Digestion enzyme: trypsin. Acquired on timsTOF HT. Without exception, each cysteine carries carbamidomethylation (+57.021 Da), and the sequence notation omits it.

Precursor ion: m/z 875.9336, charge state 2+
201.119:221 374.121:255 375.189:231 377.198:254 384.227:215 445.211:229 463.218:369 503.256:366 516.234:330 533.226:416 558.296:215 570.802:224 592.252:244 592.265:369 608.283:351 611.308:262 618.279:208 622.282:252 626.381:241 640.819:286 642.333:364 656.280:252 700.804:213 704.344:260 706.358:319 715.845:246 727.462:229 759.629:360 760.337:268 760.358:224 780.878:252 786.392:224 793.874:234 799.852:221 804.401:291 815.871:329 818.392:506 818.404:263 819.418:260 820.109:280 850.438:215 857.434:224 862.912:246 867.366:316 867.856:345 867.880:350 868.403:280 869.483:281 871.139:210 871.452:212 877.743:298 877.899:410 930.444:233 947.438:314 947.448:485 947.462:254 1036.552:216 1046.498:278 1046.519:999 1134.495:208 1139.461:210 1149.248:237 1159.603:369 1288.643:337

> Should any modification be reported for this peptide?
Modifications to report: none.

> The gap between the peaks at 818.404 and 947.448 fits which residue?
The peaks are 129.044 apart, matching glutamate (E) with residue mass 129.043.

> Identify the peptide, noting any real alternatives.
  VESFEIVESIDQNNK (99%)

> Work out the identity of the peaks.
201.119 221 ?
374.121 255 ?
375.189 231 ?
377.198 254 ?
384.227 215 ?
445.211 229 b4-H2O
463.218 369 b4
503.256 366 y4
516.234 330 ?
533.226 416 ?
558.296 215 ?
570.802 224 ?
592.252 244 ?
592.265 369 b5
608.283 351 ?
611.308 262 ?
618.279 208 y5
622.282 252 ?
626.381 241 ?
640.819 286 ?
642.333 364 ?
656.280 252 ?
700.804 213 ?
704.344 260 ?
706.358 319 ?
715.845 246 ?
727.462 229 ?
759.629 360 ?
760.337 268 ?
760.358 224 ?
780.878 252 ?
786.392 224 ?
793.874 234 ?
799.852 221 ?
804.401 291 ?
815.871 329 ?
818.392 506 ?
818.404 263 y7
819.418 260 ?
820.109 280 ?
850.438 215 ?
857.434 224 ?
862.912 246 ?
867.366 316 ?
867.856 345 ?
867.880 350 ?
868.403 280 ?
869.483 281 ?
871.139 210 ?
871.452 212 ?
877.743 298 ?
877.899 410 ?
930.444 233 ?
947.438 314 ?
947.448 485 y8
947.462 254 ?
1036.552 216 ?
1046.498 278 ?
1046.519 999 y9
1134.495 208 ?
1139.461 210 ?
1149.248 237 ?
1159.603 369 y10
1288.643 337 y11

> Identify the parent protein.
Transcription regulator TrmB N-terminal domain-containing protein (NEF87_000855, A0ABY6HMF9), residues 59 to 73.